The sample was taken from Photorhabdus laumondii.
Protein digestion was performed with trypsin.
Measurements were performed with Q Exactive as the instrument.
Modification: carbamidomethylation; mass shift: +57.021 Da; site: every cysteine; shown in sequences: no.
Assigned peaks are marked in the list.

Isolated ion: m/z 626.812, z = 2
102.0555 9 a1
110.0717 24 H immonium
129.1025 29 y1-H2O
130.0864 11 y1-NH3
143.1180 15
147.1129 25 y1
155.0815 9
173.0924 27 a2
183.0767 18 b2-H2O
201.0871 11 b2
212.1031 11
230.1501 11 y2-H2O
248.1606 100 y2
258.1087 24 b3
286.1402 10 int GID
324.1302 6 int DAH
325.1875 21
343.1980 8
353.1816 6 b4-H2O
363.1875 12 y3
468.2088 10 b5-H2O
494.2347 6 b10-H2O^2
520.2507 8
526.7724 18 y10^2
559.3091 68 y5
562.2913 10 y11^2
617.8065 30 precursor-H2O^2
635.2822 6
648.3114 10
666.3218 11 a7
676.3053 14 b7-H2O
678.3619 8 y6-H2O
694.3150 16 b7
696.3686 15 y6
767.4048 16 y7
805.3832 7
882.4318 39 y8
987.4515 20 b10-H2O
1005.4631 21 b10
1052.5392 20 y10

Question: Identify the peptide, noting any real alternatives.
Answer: EAGIDAHPVDTK (confidence 99%)

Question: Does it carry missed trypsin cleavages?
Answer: No site was missed.

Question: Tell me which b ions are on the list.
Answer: b2, b3, b7 and b10.

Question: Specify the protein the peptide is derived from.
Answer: D-alanine--D-alanine ligase (ddl, Q7N149), residues 32 to 43.

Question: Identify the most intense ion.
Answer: It is y2 at m/z 248.1606: the last 2 residues (TK), charge 1+.